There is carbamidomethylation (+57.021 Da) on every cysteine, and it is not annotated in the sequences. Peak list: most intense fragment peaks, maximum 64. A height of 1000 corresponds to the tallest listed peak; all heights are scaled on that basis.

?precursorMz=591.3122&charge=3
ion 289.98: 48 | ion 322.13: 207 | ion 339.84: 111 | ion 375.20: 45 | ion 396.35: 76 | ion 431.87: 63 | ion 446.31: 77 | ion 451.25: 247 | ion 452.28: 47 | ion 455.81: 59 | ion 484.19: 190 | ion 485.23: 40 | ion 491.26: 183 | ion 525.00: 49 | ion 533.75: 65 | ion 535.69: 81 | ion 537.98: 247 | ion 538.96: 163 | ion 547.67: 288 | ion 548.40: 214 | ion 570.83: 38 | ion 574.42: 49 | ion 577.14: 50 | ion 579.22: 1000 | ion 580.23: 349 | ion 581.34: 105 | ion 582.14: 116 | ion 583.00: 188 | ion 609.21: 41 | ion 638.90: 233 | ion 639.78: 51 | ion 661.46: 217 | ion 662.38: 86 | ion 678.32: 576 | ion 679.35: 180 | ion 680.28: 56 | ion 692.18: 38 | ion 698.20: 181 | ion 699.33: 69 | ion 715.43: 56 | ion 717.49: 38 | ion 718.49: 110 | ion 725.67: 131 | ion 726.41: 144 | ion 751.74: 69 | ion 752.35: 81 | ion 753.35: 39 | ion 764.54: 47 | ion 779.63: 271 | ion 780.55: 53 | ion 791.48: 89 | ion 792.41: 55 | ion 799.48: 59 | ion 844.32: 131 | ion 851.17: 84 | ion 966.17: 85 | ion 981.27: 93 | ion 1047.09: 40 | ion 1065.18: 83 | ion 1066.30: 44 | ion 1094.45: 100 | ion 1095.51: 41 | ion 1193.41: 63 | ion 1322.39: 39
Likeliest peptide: TLKPEEPDALVQEFR, 99%
Modifications: none
Chemical formula: C79H126N20O26
Precursor mass error: -0.3 ppm
Intensity explained: 60%
Stretches of unproven order: T1-L2, P4-E6, P7-D8
Peak annotations:
- 322.13: y2
- 339.84: y5^2
- 396.35: y6^2
- 431.87: y7^2
- 451.25: y3
- 452.28: y3 isotope
- 455.81: b8^2
- 491.26: b9^2
- 537.98: y9^2
- 547.67: b10^2
- 579.22: y4
- 580.23: y4 isotope
- 661.46: b12^2
- 678.32: y5
- 679.35: y5 isotope
- 698.20: b6
- 699.33: b6 isotope
- 715.43: y12^2
- 725.67: b13^2
- 779.63: y13^2
- 791.48: y6
- 792.41: y6 isotope
- 799.48: b14^2
- 1094.45: b10
- 1095.51: b10 isotope

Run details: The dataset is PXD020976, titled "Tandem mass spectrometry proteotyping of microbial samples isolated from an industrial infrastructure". The protease used was trypsin. Analysis was carried out on LTQ Orbitrap. Fragment masses are of low resolution, good to about 0.5 m/z.